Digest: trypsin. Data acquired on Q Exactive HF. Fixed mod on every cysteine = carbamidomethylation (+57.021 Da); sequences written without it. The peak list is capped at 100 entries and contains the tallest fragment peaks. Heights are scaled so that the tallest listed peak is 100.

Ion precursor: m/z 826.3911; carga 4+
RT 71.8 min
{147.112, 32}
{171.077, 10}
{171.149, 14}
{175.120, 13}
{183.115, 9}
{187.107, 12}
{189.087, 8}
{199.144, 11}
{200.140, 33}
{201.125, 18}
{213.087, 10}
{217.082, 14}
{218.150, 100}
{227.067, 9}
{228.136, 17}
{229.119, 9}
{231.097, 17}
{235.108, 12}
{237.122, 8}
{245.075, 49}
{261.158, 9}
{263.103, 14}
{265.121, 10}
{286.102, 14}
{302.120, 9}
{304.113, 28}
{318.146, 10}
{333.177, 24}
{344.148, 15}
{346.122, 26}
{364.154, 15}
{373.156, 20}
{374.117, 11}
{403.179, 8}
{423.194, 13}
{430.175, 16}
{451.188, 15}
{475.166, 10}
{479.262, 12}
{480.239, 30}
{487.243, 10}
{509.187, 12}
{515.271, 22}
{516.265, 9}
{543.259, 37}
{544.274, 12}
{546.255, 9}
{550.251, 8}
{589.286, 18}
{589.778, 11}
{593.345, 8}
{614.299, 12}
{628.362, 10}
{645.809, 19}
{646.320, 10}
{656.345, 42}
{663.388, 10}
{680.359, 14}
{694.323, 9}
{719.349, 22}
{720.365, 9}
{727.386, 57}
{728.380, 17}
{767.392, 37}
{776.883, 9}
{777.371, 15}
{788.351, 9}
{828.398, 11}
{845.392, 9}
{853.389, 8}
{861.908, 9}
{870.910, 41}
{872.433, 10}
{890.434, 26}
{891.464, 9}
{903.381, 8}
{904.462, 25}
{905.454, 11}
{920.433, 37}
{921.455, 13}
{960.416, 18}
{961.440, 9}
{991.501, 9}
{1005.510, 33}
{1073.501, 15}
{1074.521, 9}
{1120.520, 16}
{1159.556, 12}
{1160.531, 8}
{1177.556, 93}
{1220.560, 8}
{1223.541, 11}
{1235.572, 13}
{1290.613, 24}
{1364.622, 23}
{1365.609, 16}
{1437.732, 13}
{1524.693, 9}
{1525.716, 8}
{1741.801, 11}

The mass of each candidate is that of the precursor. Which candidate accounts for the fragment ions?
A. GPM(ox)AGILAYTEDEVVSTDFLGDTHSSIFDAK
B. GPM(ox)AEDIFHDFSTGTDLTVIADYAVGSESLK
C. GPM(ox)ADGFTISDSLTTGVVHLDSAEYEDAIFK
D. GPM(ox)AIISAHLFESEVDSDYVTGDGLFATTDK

A fits best. Compare the matched b and y ions: 27 for A, 4 for B, 4 for C and 3 for D.

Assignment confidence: high, 98%
Annotation: y1 (147.112); y2 (218.150); y3 (333.177); y4 (480.239); y6 (680.359); y7 (767.392); y8 (904.462); y9 (1005.510); y11 (1177.556); y11++ (589.286); y12 (1290.613); y12++ (645.809); y13++ (719.349); y14++ (776.883); y16++ (870.910); y17++ (920.433); b3 (302.120); b4 (373.156); b5 (430.175); b6 (543.259); b7 (656.345); b8 (727.386); b9 (890.434); b10 (991.501); b11 (1120.520); b12 (1235.572); b13 (1364.622); y2-H2O (200.140); y2-NH3 (201.125); y11-H2O (1159.556); y11-NH3 (1160.531); y16-H2O++ (861.908); b6-CH4SO (479.262); b9-H2O (872.433); internal ST-H2O (171.077); internal VV-CO (171.149); internal VS (187.107); internal ST (189.087); internal VV (199.144); internal TE-H2O (213.087); internal TD (217.082); internal ED-H2O (227.067); internal EV (229.119); internal TE (231.097); internal AY (235.108); internal ED (245.075); internal FL (261.158); internal DF (263.103); internal STD-H2O (286.102); internal STD (304.113); internal DEV (344.148); internal TED (346.122); internal EDE (374.117); internal VSTD (403.179); internal TEDE (475.166); internal YTED (509.187)